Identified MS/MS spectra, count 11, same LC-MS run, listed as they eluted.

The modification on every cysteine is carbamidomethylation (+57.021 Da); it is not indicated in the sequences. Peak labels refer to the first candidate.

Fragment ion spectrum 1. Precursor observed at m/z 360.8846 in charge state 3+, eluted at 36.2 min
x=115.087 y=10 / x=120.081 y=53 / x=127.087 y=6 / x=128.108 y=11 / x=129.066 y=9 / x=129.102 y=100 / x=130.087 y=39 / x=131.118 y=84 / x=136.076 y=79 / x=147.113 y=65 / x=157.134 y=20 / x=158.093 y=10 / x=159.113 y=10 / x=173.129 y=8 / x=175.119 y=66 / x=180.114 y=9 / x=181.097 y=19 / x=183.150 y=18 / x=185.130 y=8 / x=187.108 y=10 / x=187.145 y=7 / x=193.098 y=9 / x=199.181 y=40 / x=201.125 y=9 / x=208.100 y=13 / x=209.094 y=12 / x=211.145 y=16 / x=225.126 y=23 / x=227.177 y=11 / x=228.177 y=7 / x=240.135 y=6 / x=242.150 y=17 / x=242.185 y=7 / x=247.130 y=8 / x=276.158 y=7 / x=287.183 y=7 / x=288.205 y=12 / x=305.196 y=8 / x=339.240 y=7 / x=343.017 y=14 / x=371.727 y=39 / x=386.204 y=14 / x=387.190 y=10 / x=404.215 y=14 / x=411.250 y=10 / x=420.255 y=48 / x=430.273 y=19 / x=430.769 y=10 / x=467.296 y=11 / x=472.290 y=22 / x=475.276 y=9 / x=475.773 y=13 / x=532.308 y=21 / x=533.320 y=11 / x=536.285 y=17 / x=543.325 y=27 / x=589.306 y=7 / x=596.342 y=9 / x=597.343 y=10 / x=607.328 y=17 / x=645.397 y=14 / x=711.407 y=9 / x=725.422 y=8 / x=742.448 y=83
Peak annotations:
147.113 y1
276.158 y2
404.215 y3
532.308 y4
645.397 y5
742.448 y6
371.727 y6^2
420.255 y7^2
242.150 b2
129.102 y1-18
130.087 y1-17
386.204 y3-18
387.190 y3-17
725.422 y6-17
411.250 y7-18^2
475.276 y8-18^2
475.773 y8-17^2
225.126 b2-17
339.240 int. PLK
467.296 int. PLKQ
596.342 int. PLKQE
Rank 1: LQPPLKQEK
Reliability: 0.99

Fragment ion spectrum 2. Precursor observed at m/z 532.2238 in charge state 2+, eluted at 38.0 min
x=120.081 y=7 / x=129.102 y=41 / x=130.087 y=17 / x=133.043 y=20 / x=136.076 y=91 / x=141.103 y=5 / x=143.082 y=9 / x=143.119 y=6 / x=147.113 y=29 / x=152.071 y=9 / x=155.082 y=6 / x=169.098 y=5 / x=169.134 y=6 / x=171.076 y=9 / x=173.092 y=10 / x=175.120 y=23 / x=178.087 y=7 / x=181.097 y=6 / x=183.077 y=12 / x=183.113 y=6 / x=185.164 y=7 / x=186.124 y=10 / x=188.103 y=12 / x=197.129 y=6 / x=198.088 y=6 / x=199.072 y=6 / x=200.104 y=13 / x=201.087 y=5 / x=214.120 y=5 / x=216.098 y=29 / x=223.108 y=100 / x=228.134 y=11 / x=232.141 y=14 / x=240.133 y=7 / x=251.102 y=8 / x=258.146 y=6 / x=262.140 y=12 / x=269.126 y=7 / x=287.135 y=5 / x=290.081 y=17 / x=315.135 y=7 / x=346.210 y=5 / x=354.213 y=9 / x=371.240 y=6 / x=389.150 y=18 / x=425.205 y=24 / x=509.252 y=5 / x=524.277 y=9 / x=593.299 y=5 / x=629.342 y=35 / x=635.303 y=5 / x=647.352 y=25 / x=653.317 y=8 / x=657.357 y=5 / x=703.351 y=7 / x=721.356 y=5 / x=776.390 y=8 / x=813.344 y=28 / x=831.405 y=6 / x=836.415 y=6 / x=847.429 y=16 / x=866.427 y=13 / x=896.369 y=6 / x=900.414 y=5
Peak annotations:
147.113 y1
262.140 y2
425.205 y3
524.277 y4
653.317 y5
813.344 y6
251.102 b2
129.102 y1-18
130.087 y1-17
635.303 y5-18
223.108 a2
389.150 int. CEV
133.043 immonium C(cam)
136.076 immonium Y
Rank 1: SYCEVYDK
Reliability: 0.99

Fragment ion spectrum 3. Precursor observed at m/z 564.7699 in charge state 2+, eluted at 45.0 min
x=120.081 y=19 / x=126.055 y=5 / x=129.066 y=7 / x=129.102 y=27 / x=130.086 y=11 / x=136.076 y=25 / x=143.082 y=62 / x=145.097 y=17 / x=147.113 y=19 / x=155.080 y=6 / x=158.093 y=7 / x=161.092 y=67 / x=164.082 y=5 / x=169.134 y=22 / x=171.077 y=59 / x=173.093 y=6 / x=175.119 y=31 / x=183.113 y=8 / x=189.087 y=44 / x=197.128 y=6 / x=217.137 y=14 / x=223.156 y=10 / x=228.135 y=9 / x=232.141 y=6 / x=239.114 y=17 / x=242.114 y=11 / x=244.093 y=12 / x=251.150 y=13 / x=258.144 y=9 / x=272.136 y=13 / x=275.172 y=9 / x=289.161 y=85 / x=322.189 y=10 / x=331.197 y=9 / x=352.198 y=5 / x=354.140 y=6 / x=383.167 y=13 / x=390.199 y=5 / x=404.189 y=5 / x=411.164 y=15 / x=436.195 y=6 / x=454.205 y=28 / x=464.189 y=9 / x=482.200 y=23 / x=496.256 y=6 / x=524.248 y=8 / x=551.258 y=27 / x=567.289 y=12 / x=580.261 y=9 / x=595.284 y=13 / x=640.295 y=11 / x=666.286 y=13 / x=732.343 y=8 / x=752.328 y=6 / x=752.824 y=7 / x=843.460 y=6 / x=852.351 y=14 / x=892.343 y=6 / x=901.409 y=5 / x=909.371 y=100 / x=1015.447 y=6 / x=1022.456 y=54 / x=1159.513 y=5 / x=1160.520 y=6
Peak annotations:
147.113 y1
275.172 y2
390.199 y3
640.295 y5
901.409 y7
1015.447 y8
228.135 b2
129.102 y1-18
130.086 y1-17
258.144 y2-17
120.081 immonium F
136.076 immonium Y
Rank 1: INNFSYDQK
Reliability: 0.90

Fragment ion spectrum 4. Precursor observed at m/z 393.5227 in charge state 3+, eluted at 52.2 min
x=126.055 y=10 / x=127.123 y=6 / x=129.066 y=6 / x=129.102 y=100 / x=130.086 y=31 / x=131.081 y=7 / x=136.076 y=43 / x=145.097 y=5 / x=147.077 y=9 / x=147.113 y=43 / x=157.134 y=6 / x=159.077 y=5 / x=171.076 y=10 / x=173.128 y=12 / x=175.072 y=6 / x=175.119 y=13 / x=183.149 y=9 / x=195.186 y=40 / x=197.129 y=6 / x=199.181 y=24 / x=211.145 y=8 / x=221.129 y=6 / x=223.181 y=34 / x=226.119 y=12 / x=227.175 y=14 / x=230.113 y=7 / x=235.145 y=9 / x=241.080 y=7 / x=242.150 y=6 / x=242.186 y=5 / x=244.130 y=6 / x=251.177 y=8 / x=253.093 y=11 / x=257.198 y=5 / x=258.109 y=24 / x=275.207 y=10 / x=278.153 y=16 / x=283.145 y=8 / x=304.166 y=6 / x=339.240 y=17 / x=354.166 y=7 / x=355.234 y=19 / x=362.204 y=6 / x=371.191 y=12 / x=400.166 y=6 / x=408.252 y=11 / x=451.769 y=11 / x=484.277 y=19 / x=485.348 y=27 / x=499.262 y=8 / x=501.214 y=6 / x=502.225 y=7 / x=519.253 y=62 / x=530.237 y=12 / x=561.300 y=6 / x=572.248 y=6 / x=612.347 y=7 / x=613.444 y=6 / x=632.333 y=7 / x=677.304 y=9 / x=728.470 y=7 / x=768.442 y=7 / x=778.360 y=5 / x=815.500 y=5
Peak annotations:
147.113 y1
278.153 y2
530.237 y4
677.304 y5
778.360 y6
129.102 y1-18
130.086 y1-17
Rank 1: ESLATFHDMK
Reliability: 0.90
Probable second peptide in the scan: LLQELASSDKPLKK (4+), giving b2 227.175, y2 275.207, b3 355.234, b4 484.277, y4 485.348, y5 613.444, y6 728.470, y7 815.500

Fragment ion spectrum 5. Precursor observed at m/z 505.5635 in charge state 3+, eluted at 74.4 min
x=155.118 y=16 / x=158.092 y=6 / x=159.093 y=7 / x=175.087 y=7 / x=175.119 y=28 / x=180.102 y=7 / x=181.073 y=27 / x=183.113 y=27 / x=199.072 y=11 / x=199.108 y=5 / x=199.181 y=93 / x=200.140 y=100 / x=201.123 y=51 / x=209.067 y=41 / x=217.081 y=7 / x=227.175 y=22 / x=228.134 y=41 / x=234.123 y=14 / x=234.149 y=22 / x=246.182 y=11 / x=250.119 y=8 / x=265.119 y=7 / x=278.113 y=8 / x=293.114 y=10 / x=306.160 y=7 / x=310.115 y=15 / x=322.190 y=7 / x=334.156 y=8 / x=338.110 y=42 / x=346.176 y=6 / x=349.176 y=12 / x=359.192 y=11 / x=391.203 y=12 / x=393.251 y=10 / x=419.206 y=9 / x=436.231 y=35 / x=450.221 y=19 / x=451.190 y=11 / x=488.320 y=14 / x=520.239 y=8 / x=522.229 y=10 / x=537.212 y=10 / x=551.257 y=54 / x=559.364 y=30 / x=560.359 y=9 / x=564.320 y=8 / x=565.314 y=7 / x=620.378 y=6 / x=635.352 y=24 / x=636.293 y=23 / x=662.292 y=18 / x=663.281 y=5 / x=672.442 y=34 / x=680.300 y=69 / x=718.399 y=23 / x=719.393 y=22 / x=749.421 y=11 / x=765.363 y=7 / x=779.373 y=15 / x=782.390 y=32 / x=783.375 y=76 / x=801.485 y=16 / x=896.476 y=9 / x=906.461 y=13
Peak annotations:
175.119 y1
322.190 y2
436.231 y3
551.257 y4
680.300 y5
779.373 y6
228.134 b2
520.239 b4
158.092 y1-17
419.206 y3-17
662.292 y5-18
663.281 y5-17
200.140 a2
Rank 1: LNYESEVEDNFR
Reliability: 0.99

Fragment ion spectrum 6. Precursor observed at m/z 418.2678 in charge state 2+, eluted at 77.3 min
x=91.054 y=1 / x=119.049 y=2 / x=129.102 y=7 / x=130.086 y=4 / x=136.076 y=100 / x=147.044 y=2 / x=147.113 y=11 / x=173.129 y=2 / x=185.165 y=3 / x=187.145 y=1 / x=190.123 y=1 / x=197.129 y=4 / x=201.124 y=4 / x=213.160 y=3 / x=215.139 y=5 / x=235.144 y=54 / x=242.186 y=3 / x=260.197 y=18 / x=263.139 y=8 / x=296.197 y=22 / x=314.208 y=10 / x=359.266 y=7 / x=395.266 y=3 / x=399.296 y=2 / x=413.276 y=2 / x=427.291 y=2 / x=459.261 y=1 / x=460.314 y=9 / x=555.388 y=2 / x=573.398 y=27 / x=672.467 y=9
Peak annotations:
147.113 y1
260.197 y2
359.266 y3
460.314 y4
573.398 y5
672.467 y6
263.139 b2
129.102 y1-18
130.086 y1-17
242.186 y2-18
555.388 y5-18
459.261 b4-18
235.144 a2
173.129 int. TV-28
185.165 int. VL-28
187.145 int. LT-28
197.129 int. LT-18
201.124 int. TV
213.160 int. VL
215.139 int. LT
296.197 int. VLT-18
314.208 int. VLT
413.276 int. VLTV
427.291 int. LTVL
136.076 immonium Y
Rank 1: YVLTVLK
Reliability: 0.99

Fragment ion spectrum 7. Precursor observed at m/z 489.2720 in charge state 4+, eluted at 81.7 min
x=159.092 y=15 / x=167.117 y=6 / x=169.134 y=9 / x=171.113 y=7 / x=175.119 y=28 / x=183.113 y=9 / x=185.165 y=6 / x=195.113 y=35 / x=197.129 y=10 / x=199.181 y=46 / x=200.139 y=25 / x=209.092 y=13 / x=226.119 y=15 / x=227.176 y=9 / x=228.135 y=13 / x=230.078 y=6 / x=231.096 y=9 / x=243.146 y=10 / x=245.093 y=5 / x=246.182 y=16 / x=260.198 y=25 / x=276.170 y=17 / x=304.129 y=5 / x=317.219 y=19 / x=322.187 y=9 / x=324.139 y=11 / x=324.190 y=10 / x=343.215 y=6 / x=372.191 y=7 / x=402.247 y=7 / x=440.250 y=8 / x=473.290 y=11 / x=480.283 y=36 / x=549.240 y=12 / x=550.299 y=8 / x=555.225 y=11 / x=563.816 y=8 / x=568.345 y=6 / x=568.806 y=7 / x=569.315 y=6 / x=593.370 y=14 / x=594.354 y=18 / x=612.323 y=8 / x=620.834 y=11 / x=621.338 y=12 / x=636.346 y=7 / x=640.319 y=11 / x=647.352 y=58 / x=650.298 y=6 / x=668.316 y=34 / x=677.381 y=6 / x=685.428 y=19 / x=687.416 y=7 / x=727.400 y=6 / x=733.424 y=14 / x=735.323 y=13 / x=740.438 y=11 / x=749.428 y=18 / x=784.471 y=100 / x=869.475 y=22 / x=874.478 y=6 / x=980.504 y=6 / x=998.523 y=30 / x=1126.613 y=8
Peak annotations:
175.119 y1
402.247 y3
473.290 y4
687.416 y6
784.471 y7
594.354 y11^2
668.316 b6
640.319 a6
228.135 int. VGA
159.092 immonium W
Rank 1: WHSSGLVGAFKPTLAQVR
Reliability: 0.90
Probable second peptide in the scan: LLNKEEFLYGIK (3+), giving b2 227.176, y2 260.198, y3 317.219, y4 480.283, y5 593.370, b6 727.400, y6 740.438, y7 869.475, y8 998.523, y9 1126.613

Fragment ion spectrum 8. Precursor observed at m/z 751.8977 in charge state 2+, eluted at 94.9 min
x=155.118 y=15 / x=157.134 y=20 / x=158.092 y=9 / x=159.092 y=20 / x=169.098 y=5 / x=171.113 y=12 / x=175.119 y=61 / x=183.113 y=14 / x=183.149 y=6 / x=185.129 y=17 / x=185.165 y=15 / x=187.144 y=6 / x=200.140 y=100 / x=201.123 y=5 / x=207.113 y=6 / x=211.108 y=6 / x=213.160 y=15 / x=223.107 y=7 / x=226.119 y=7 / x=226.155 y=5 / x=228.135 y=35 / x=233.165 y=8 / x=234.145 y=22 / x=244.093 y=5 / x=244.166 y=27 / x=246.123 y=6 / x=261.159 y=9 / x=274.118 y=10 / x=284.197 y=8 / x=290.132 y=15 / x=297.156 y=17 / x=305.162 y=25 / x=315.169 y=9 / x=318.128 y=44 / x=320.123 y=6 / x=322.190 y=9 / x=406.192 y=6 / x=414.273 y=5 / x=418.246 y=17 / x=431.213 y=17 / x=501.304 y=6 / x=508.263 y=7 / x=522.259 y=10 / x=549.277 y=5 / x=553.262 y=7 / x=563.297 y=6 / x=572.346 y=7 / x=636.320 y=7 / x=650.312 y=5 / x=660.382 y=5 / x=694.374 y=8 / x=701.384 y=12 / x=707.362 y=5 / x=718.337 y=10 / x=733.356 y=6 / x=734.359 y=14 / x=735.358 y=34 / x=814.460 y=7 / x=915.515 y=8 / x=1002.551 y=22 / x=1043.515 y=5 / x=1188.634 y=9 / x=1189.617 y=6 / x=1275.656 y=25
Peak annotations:
244.166 y2
414.273 y4
501.304 y5
572.346 y6
701.384 y7
814.460 y8
915.515 y9
1002.551 y10
1188.634 y11
1275.656 y12
228.135 b2
315.169 b3
226.155 y2-18
211.108 b2-17
297.156 b3-18
200.140 a2
431.213 int. STIE
159.092 immonium W
Rank 1: NISWSTIEASGLPK
Reliability: 0.99

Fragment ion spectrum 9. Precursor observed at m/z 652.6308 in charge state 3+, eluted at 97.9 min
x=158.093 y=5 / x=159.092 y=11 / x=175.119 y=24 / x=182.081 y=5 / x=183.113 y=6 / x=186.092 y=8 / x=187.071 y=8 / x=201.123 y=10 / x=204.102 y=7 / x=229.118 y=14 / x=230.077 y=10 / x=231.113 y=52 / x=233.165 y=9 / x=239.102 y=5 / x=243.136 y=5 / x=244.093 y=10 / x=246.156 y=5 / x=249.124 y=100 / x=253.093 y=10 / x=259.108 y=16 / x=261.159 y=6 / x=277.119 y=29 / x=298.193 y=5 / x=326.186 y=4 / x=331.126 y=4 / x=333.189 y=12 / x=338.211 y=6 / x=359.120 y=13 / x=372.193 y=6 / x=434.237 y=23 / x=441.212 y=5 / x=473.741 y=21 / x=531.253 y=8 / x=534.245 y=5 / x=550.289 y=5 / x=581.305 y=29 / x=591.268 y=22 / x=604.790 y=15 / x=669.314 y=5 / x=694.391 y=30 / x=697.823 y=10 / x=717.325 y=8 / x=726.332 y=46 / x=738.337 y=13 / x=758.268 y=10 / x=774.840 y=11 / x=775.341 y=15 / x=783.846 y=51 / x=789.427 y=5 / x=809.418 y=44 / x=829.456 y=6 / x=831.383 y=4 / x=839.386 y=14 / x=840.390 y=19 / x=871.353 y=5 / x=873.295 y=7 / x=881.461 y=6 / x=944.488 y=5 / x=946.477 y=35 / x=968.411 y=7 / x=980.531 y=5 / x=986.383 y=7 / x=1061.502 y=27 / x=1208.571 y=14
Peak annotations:
175.119 y1
246.156 y2
333.189 y3
434.237 y4
581.305 y5
694.391 y6
809.418 y7
946.477 y8
473.741 y8^2
1061.502 y9
531.253 y9^2
1208.571 y10
604.790 y10^2
669.314 y11^2
697.823 y12^2
726.332 y13^2
783.846 y14^2
840.390 y15^2
277.119 b2
158.093 y1-17
717.325 y13-18^2
774.840 y14-18^2
775.341 y14-17^2
831.383 y15-18^2
259.108 b2-18
372.193 b3-18
249.124 a2
187.071 int. GE
201.123 int. LD-28
229.118 int. LD
230.077 int. DGG
233.165 int. FL-28
244.093 int. GGE
253.093 int. DH
261.159 int. FL
359.120 int. DGGE
Rank 1: EFLDGGEFDHDLFTSAR
Reliability: 0.99

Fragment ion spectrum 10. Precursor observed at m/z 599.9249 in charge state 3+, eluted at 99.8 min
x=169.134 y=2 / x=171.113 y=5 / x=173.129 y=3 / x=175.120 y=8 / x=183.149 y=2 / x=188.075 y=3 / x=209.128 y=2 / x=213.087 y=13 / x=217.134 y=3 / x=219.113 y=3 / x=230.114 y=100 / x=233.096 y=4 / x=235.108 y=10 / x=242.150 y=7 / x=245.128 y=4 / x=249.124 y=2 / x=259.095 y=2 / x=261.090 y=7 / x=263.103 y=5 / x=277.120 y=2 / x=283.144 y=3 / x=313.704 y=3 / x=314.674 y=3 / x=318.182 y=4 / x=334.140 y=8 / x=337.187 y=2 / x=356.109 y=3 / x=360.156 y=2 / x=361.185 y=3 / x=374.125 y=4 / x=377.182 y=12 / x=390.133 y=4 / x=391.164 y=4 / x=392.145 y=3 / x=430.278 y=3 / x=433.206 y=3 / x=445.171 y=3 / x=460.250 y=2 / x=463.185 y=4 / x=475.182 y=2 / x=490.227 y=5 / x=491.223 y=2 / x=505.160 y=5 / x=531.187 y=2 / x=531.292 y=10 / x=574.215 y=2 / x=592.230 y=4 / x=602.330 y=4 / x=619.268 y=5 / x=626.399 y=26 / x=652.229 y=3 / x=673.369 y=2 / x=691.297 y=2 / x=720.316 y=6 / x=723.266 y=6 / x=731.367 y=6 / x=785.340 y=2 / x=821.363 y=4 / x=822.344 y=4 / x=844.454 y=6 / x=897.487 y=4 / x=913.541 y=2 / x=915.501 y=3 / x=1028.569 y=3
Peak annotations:
175.120 y1
361.185 y3
490.227 y4
619.268 y5
720.316 y6
821.363 y7
263.103 b2
391.164 b3
235.108 a2
Rank 1: DFQYFEFTTEEADR
Reliability: 0.90
Probable second peptide in the scan: AAPPPPAAPISSIPVAAIR (3+), giving b4 337.187, y4 430.278, b6 531.292, b7 602.330, y6 626.399, b8 673.369

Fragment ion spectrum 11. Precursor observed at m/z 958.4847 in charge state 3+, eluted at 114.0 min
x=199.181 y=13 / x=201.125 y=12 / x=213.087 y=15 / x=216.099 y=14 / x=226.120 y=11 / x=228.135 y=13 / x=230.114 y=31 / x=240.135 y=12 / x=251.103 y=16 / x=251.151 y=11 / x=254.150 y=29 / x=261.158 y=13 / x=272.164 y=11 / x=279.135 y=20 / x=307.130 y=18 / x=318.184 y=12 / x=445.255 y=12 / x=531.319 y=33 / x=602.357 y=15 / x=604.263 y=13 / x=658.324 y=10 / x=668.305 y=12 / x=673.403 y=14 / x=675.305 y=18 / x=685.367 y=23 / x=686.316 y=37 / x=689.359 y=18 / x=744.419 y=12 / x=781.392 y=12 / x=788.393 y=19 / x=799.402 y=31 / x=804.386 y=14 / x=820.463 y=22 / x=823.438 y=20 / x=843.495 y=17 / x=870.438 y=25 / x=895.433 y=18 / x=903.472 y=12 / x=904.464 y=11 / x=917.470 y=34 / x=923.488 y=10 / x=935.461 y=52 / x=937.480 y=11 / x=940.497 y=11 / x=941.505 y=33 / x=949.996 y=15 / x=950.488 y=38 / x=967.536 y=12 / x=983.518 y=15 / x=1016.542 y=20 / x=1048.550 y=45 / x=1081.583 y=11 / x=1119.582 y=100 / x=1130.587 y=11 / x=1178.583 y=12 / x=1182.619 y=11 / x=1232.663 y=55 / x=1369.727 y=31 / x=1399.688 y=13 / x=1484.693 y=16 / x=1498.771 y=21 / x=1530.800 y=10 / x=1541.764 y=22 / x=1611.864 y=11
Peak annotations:
531.319 y5
602.357 y6
673.403 y7
820.463 y8
967.536 y9
1081.583 y10
1182.619 y11
1541.764 y14
230.114 b2
903.472 b8
1016.542 b9
1130.587 b10
950.488 y9-17
213.087 b2-17
Rank 1: TQLNEFGIINTTPDFTNFFAAPSSIK
Reliability: 0.90

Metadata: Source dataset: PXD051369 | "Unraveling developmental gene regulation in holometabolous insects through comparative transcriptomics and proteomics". The sample was obtained from Bombyx mori. Sample details: material: whole animal; time: egg, freshly laid (white); stage: egg. The protease used was trypsin. MS/MS on Orbitrap Exploris 480, fragmentation by HCD.